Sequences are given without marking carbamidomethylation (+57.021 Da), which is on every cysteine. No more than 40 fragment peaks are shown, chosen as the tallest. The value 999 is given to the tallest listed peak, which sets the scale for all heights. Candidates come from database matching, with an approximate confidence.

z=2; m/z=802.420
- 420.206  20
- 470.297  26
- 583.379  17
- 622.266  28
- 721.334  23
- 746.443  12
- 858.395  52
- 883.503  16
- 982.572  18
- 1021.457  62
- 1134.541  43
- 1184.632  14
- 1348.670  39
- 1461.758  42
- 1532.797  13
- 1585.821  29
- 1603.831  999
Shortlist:
* AALK[hydroxyisobutyryl]LYHVSDSEGK | 90%
Theoretical neutral mass: 1602.8253 Da; Share of listed intensity explained: 98%; Protein match: Villin-1 (Vil1, Q62468); Position in protein: 251-264; Order not fixed by the main ion series: S9-D10, S11-K14
Fragment assignments:
- 420.206  20 y4
- 470.297  26 b4
- 583.379  17 b5
- 622.266  28 y6
- 721.334  23 y7
- 746.443  12 b6
- 858.395  52 y8
- 883.503  16 b7
- 982.572  18 b8
- 1021.457  62 y9
- 1134.541  43 y10
- 1184.632  14 b10
- 1348.670  39 y11
- 1461.758  42 y12
- 1532.797  13 y13
- 1585.821  29 unknown
- 1603.831  999 parent

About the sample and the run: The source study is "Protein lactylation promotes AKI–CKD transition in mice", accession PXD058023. The sample was obtained from Mus musculus. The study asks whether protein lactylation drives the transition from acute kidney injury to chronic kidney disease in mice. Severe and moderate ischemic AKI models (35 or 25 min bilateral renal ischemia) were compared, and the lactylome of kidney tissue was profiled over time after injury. The sample: material: kidney. Proteins were cut into peptides with trypsin. MS instrument: timsTOF Pro. The peak lists were processed by MaxQuant, which moves fragments of known charge to their 1+ m/z.